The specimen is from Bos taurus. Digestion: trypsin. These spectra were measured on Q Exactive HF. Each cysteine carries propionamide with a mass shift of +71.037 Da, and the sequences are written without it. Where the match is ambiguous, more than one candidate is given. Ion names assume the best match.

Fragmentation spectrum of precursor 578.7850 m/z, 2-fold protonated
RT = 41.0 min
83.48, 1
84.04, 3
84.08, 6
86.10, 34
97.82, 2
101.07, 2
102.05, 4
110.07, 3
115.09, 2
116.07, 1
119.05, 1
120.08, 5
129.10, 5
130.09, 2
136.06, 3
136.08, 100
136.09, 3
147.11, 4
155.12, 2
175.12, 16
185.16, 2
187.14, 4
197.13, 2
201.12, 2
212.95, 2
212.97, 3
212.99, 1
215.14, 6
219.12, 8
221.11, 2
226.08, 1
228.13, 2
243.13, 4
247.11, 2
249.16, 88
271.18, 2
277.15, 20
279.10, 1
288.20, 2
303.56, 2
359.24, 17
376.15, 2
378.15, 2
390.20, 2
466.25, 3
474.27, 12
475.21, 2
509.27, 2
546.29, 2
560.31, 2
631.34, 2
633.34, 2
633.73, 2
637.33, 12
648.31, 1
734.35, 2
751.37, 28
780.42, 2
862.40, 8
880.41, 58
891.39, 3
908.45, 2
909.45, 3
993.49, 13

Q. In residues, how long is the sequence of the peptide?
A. A total of 9 residues.

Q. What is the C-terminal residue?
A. Arginine, written R.

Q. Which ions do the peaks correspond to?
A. 84.04 imm. E-H2O, 86.10 imm. L/I, 102.05 imm. E, 136.08 imm. Y, 175.12 y1+, 215.14 int(LE-CO), 243.13 int(LE), 249.16 a2+, 271.18 y2-NH3+, 277.15 b2+, 279.10 int(YD), 288.20 y2+, 359.24 y3+, 474.27 y4+, 637.33 y5+, 734.35 y6-NH3+, 751.37 y6+, 862.40 y7-H2O+, 880.41 y7+, 993.49 y8+

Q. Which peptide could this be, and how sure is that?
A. YLENYDAIR
Posterior probability: 99%
Alternative assignments: none in contention

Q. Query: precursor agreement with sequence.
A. Since the calculated m/z is 578.7853, the error works out to -0.5 ppm.